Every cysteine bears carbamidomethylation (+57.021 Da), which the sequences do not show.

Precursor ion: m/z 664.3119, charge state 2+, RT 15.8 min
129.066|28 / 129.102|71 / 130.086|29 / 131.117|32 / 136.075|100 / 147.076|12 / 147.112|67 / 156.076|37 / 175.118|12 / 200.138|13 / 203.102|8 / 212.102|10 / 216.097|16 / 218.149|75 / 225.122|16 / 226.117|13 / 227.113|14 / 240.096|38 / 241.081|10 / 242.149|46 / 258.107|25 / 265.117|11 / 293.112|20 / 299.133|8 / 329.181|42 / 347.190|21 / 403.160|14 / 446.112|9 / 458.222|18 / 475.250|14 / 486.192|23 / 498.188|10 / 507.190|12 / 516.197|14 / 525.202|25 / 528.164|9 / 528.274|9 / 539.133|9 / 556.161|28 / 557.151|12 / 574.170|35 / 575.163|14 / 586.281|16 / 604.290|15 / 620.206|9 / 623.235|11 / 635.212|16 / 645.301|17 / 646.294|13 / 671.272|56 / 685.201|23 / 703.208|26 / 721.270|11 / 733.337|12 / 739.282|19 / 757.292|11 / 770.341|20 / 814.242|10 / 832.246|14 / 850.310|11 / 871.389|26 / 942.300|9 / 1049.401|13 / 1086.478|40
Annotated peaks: 156.076 y(1) | 227.113 y(2) | 486.192 y(5) | 671.272 y(7) | 770.341 y(8) | 871.389 y(9) | 1086.478 y(11) | 242.149 b(2) | 329.181 b(3) | 225.122 b(2)-NH3
Peptide candidates: {"IQSQTVGQGSDAH": 0.99}
Mods: none | Share of listed intensity explained: 22% | Bonds covered: 8 of 12 | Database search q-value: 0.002 | Measured neutral mass: 1326.609 Da | Residues the ladder does not order: I1-Q2, G7-Q8, G9-D11

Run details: The biological source of the sample is Mus musculus. Recorded for this sample: strain: C57BL/6J; material: quadriceps muscle; extract: multiplexed kinase inhibitor bead enrichment. enzyme=trypsin. The instrument was Q Exactive HF, and the fragmentation method was HCD.